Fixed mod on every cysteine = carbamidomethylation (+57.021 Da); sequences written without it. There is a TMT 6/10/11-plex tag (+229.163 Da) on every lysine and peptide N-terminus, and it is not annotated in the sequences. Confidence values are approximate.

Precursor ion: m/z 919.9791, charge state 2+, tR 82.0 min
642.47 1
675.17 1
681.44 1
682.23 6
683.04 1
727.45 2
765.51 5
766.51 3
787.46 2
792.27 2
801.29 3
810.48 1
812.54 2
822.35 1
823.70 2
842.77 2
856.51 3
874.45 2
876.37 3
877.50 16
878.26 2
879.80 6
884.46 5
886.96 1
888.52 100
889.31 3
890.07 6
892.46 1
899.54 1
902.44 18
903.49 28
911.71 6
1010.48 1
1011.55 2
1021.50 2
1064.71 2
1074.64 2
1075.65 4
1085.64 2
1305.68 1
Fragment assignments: 765.51 is y5 | 812.54 is b6 | 766.51 is y5 isotope
Likeliest peptide: LQGNIGM[Oxidation]DACASK
Probability: 90%
Close rivals: none
Chemical formula: C70[13C]8H133N19[15N]2O25S2
Calculated monoisotopic mass: 1837.9432 Da
Error: +0.2 ppm
Explained intensity: 4%
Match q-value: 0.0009
Protein match: AHNAK nucleoprotein (Ahnak, E9Q616)
Protein's organism: Mus musculus
Precursor neutral mass: 1837.944 Da
Stretches of unproven order: L1-G6, M7-D8, A9-K13

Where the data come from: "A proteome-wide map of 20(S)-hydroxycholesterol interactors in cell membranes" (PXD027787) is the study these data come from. The material is from Mus musculus. Sample conditions: strain: NIH3T3; material: cell lysate; extract: biotinylated 20(S)-hydroxycholesterol probe pulldown; method: TMT6plex labelling, real-time search. Peptides were produced with trypsin as the protease. Fragmentation type: CID. Low-resolution MS/MS; allow 0.5 m/z on fragment masses.